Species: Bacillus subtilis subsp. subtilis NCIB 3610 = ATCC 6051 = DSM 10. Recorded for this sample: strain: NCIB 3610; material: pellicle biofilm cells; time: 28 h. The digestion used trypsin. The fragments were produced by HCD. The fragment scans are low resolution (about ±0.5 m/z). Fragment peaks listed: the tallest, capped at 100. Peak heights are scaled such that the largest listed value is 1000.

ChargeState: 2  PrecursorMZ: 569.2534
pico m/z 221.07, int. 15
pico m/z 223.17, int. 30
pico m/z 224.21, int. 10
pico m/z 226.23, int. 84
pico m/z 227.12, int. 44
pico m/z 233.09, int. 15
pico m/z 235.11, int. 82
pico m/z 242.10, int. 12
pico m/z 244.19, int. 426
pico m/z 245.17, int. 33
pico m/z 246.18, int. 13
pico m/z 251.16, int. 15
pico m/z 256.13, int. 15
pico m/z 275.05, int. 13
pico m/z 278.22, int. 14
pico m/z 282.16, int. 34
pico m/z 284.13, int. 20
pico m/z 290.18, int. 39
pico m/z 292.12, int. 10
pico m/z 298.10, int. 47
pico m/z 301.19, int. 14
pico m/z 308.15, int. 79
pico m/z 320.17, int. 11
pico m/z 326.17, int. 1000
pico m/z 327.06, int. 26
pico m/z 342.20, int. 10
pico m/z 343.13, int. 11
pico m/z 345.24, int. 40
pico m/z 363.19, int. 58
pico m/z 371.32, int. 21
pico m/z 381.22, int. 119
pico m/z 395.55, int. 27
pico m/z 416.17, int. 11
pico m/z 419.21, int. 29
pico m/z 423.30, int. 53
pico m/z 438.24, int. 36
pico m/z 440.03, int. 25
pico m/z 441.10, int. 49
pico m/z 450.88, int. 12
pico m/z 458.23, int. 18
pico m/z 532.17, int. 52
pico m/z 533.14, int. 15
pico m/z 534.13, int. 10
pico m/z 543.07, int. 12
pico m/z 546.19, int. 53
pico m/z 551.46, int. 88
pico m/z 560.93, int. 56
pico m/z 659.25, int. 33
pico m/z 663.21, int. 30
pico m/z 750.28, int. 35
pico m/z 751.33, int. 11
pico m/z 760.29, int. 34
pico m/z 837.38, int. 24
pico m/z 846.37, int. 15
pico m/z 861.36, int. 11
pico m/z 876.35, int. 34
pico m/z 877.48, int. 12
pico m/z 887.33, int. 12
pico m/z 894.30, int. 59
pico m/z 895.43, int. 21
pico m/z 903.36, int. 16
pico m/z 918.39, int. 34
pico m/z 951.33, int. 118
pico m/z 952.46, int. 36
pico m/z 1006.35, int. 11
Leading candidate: WGGSSMIEDR
ID confidence: 0.99
Modifications: none
Monoisotopic mass: 1136.4921 Da
Share of listed intensity explained: 29%
Bond coverage: 7 of 9
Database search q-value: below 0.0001
From protein: N-formyl-4-amino-5-aminomethyl-2-methylpyrimidine deformylase (ylmB, O31724)
Position in protein: 321-330
Organism: Bacillus subtilis
Precursor neutral mass: 1136.492 Da
Fragment annotation: 290.18 = y2, 532.17 = y4, 663.21 = y5, 750.28 = y6, 837.38 = y7, 894.30 = y8, 951.33 = y9, 244.19 = b2, 876.35 = y8-H2O, 226.23 = b2-H2O, 533.14 = y4 isotope, 751.33 = y6 isotope, 877.48 = y8-H2O isotope, 895.43 = y8 isotope, 952.46 = y9 isotope